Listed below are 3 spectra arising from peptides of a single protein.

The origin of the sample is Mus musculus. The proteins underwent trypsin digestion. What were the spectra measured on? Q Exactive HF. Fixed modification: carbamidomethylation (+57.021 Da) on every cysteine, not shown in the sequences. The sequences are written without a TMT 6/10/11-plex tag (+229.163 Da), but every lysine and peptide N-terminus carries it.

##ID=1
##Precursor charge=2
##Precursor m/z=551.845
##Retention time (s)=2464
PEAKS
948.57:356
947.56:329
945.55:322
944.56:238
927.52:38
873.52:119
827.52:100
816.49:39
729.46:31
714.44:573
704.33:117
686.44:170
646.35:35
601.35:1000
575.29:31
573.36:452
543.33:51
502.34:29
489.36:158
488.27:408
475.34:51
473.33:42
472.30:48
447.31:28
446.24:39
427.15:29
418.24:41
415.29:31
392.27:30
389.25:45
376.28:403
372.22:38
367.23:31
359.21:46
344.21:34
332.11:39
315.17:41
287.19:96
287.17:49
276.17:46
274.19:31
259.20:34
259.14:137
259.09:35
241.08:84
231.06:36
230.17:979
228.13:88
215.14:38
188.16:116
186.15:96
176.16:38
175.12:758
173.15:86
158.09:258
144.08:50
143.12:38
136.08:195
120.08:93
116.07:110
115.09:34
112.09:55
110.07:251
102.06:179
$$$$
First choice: GSGGLLLTR
ID confidence: 0.99
Other candidates: none in contention
Identified fragments:
112.09	imm(R-NH3)
158.09	y1-NH3
175.12	y1
228.13	int(GGL)
230.17	intact tag
259.14	y2-NH3
259.20	a1
276.17	y2
287.19	b1
315.17	int(SGGL)
372.22	y3-NH3
389.25	y3
488.27	b4
502.34	y4
543.33	precursor-NH3++
573.36	a5
601.35	b5
686.44	a6
714.44	b6
729.46	y7
816.49	y8
827.52	b7

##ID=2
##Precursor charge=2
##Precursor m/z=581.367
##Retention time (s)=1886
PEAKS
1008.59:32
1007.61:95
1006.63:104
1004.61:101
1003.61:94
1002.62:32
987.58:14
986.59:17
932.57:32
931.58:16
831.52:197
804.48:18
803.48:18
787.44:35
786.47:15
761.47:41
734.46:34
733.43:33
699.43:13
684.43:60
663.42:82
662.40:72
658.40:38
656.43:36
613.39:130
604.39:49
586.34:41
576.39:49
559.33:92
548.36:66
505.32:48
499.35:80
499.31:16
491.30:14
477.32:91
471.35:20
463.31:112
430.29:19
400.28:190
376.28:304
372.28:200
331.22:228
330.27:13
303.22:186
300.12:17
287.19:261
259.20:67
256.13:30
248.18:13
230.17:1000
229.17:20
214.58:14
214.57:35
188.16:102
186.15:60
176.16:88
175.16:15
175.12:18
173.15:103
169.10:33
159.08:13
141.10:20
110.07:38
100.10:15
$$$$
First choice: TPASLSK
ID confidence: 0.99
Other candidates: none in contention
Identified fragments:
230.17	intact tag
256.13	int(PAS)
303.22	a1
331.22	b1
376.28	y1
400.28	a2
463.31	y2
499.31	b3
576.39	y3
586.34	b4
663.42	y4
699.43	b5
734.46	y5
786.47	b6
831.52	y6

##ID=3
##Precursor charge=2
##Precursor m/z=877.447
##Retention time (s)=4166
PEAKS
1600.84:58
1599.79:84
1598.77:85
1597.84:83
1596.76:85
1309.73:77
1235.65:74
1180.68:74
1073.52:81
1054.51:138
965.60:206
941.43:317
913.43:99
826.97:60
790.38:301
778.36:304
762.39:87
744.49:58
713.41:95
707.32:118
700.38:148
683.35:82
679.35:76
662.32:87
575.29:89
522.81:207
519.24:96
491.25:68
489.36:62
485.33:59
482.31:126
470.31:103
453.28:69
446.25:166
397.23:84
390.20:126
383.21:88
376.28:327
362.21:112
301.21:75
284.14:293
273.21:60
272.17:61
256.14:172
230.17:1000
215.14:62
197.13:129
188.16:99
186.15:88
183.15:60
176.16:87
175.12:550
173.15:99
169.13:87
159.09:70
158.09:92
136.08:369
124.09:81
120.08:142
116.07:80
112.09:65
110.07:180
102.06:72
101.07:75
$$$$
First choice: CETSAYLPWLER
ID confidence: 0.99
Other candidates: none in contention
Identified fragments:
102.06	imm(E)
112.09	imm(R-NH3)
136.08	imm(Y)
158.09	y1-NH3
159.09	imm(W)
175.12	y1
230.17	intact tag
362.21	a1
390.20	b1
397.23	int(LPW)
491.25	a2
519.24	b2
683.35	y5-NH3
700.38	y5
707.32	b4
778.36	b5
913.43	a6
941.43	b6
1054.51	b7
1235.65	y10
Another precursor seems to contribute: TDESQPWVLPVVR (2+, m/z 877.99): b2 446.25, y4 470.31, b3 575.29, b4 662.32, b5 790.38, y8 965.60, b7 1073.52, y10 1180.68, y11 1309.73

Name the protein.
D-aspartate oxidase (Ddo, Q922Z0).

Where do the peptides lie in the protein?
CETSAYLPWLER (141-152), GSGGLLLTR (156-164), TPASLSK (334-340).

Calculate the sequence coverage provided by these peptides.
They cover 28 of 341 residues (8%).